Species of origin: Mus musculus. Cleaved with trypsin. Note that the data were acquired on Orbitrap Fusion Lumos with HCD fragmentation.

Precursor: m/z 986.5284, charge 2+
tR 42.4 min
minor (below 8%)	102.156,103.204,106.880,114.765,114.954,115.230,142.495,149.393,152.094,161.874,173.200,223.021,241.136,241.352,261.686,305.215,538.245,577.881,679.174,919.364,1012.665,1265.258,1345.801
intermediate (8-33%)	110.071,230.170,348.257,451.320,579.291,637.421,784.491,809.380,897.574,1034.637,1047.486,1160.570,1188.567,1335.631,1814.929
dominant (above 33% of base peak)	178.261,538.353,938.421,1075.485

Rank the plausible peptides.
(tmtpro)-C(cam)NTEEHIFVSK(tmtpro)
ID confidence: near certain
Alternative assignments: none

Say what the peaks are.
110.07 imm. H, 305.22 tag ion, 451.32 y1, 538.25 b6^2, 538.35 y2, 579.29 b2, 637.42 y3, 784.49 y4, 809.38 b4, 897.57 y5, 938.42 b5, 1034.64 y6, 1047.49 a6, 1075.49 b6, 1160.57 a7, 1188.57 b7, 1335.63 b8